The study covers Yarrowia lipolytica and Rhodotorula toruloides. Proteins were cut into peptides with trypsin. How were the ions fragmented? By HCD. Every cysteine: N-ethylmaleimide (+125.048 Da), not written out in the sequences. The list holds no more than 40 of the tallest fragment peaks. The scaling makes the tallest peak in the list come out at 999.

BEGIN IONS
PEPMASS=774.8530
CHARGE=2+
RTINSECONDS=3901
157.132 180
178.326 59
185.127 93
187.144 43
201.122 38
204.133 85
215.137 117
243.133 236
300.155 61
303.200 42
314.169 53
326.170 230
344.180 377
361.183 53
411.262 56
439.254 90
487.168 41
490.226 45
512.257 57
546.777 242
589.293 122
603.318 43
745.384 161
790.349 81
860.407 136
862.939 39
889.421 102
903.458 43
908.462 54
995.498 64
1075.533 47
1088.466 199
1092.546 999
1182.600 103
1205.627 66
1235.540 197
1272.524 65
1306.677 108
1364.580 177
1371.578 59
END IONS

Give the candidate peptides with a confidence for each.
AIEFCDGVVEGER
Est. probability: 99%
Next best: nothing close

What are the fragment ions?
157.132	a2
185.127	b2
314.169	b3
361.183	y3
490.226	y4
589.293	y5
745.384	y7
860.407	y8
1088.466	y9
1235.540	y10
1364.580	y11
Further peaks fit a co-eluting peptide: LETLPSYQQWVGK [z=2] - y2 204.133, b2 243.133, y3 303.200, b3 344.180, y7 908.462, y8 995.498, y9 1092.546, y10 1205.627, y11 1306.677